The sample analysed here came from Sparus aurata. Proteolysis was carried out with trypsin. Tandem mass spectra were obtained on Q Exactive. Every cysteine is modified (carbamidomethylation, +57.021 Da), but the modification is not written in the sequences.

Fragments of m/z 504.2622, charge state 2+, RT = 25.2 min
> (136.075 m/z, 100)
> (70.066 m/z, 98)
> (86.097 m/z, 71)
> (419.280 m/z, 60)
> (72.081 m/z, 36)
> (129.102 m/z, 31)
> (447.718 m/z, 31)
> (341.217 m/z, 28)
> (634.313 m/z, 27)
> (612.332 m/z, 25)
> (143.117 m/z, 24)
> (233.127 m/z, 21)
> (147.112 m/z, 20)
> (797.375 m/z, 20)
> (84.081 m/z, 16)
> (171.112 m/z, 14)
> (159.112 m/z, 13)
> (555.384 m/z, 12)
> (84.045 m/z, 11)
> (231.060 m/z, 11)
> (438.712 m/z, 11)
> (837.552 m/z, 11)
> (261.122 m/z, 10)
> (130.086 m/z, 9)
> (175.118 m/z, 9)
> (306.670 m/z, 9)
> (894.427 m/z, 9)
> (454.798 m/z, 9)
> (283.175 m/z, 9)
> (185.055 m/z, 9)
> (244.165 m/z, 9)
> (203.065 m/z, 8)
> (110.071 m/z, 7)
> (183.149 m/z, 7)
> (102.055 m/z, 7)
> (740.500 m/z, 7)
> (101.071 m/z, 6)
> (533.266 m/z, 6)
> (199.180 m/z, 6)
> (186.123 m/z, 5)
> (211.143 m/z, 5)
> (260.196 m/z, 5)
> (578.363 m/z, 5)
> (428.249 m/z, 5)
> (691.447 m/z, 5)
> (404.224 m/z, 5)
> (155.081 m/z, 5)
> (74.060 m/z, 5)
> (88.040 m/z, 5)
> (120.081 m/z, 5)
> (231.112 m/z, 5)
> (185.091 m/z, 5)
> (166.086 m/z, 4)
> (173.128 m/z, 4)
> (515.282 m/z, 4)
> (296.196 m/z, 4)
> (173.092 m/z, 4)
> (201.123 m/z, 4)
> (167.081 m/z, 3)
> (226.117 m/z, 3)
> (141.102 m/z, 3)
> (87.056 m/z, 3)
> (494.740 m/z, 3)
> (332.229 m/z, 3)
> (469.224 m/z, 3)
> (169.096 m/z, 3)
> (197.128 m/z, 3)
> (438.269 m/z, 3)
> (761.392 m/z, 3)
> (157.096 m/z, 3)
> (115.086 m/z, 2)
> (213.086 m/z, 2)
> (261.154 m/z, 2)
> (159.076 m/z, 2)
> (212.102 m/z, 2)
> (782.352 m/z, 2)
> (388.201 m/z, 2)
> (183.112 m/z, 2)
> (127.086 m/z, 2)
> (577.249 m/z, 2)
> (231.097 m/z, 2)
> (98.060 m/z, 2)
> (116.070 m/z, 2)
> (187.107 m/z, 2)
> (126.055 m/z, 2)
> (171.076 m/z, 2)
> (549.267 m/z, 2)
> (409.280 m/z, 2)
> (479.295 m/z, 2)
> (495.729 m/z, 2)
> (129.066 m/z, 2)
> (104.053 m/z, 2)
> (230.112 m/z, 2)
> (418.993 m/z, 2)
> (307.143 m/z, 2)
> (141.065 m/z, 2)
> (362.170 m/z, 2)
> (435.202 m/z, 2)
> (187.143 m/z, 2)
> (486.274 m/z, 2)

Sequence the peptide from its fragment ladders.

The precursor's neutral mass is 1006.510 Da, given m/z 504.2622 and charge 2+.

y series, read from the C-terminus, beginning at water plus a proton (19.018):
y1 175.118: +156.100 = R
y3 404.224: +229.106 = perhaps Q + T (order unknown)
y4 533.266: +129.042 = E
y5 634.313: +101.047 = T
y6 797.375: +163.062 = Y
y7 894.427: +97.052 = P
End of the y ladder to MH+: 113.09 = L/I

The steps fix LPYTE<gap 229.106>R, where a mass stands for residues that they leave open. I and L are not distinguished.

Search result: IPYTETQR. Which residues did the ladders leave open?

229.106 Da is TQ, whose residues add up to 229.106.
Its calculated mass is 1006.508 Da, and the precursor gives 1006.510.

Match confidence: confident
Interpreted peaks: imm Y at 136.075, imm P at 70.066, imm L/I at 86.097, y7++ at 447.718, y5+ at 634.313, y6+ at 797.375, imm E-H2O at 84.045, y7-H2O++ at 438.712, y1+ at 175.118, y7+ at 894.427, a2+ at 183.149, imm E at 102.055, imm Q at 101.071, y4+ at 533.266, b2+ at 211.143, y3+ at 404.224, imm T at 74.060, PYT internal at 362.170